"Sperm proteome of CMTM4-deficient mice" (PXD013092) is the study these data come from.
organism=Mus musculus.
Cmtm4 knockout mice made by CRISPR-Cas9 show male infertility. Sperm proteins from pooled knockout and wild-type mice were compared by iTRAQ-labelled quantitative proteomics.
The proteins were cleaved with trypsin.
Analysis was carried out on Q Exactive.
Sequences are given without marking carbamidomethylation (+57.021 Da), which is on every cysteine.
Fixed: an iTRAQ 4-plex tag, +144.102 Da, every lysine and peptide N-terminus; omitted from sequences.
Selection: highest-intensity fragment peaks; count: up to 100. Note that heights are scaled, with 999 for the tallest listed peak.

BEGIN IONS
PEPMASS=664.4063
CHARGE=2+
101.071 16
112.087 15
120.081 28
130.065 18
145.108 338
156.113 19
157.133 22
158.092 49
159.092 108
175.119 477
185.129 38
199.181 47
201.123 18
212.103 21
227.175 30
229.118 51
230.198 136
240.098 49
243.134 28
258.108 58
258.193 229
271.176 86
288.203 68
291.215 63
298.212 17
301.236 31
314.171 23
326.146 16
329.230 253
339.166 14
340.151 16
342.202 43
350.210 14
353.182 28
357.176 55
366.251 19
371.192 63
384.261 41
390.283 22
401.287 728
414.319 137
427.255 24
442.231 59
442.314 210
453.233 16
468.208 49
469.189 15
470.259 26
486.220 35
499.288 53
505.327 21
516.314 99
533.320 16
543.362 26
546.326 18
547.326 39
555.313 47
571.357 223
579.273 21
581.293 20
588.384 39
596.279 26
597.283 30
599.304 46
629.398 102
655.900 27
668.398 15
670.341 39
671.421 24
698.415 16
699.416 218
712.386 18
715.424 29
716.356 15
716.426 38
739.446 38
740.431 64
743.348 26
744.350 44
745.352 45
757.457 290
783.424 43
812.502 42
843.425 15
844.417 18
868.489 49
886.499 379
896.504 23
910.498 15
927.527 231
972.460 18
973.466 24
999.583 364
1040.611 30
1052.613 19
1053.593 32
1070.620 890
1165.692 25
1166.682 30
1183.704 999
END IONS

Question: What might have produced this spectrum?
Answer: LALEQIDLIR
Assignment confidence: 99%

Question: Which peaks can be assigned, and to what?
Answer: {"101.071": "imm(Q)", "112.087": "imm(R-NH3)", "145.108": "intact tag", "157.133": "int(AL-CO)", "158.092": "y1-NH3", "175.119": "y1", "185.129": "int(AL)", "199.181": "int(LI-CO)", "201.123": "int(ID-CO)", "227.175": "int(LI)", "229.118": "int(ID)", "230.198": "a1", "240.098": "int(EQ-H2O)", "243.134": "int(LE)", "258.108": "int(EQ)", "258.193": "b1", "271.176": "y2-NH3", "288.203": "y2", "301.236": "a2", "314.171": "int(ALE)", "329.230": "b2", "342.202": "int(IDL)", "353.182": "int(LEQ-H2O)", "357.176": "int(QID)", "371.192": "int(LEQ)", "384.261": "y3-NH3", "401.287": "y3", "414.319": "a3", "442.231": "int(ALEQ)", "442.314": "b3", "470.259": "int(QIDL)", "486.220": "int(EQID)", "499.288": "y4-NH3", "516.314": "y4", "543.362": "a4", "571.357": "b4", "629.398": "y5", "655.900": "p-NH3 2+", "671.421": "a5", "699.416": "b5", "739.446": "y6-H2O", "740.431": "y6-NH3", "757.457": "y6", "812.502": "b6", "868.489": "y7-H2O", "886.499": "y7", "910.498": "b7-NH3", "927.527": "b7", "999.583": "y8", "1040.611": "b8", "1052.613": "y9-H2O", "1053.593": "y9-NH3", "1070.620": "y9"}

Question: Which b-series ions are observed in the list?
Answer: b1, b2, b3, b4, b5, b6, b7 and b8.

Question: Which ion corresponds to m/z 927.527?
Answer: For m/z 927.527, the assignment is b7: the first 7 residues (LALEQID), charge 1+.

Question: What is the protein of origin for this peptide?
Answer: Dipeptidase 3 (Dpep3, Q9DA79), residues 153 to 162.

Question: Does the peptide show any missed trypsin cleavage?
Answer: Missed sites: 0.